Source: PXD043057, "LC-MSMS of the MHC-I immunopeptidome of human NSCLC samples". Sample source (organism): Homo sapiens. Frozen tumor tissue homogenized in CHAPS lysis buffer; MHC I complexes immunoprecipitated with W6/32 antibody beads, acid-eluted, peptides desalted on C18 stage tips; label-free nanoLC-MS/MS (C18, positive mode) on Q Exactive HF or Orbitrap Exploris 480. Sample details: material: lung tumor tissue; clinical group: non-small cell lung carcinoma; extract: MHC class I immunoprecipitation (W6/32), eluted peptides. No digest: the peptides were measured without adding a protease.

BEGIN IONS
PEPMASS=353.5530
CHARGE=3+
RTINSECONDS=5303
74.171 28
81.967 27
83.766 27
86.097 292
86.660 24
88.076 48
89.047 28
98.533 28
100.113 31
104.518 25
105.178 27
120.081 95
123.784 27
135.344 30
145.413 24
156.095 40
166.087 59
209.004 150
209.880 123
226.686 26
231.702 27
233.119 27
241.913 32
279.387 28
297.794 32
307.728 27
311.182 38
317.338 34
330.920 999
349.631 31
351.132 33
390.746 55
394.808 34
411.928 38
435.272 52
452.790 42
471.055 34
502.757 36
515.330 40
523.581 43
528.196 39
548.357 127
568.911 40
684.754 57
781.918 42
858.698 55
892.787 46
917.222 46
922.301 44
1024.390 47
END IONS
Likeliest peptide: GPRLSLRFL - high, 99%
Molecular formula: C49H83N15O11; Calculated mass: 1057.6396 Da; Precursor mass error: -2.3 ppm; Bonds covered: 5 of 8; Protein: Sphingomyelin phosphodiesterase 4 (SMPD4, Q9NXE4); Taxon: Homo sapiens; Measured neutral mass: 1057.637 Da; Residues the ladder does not order: G1-P2, L4-S5, F8-L9
Fragment assignments:
ion	m/z
immonium L/I	86.097
immonium F	120.081
b3(2+)	156.095
b3	311.182
b7(2+)	390.746
y3	435.272
y7(2+)	452.790
y4	548.357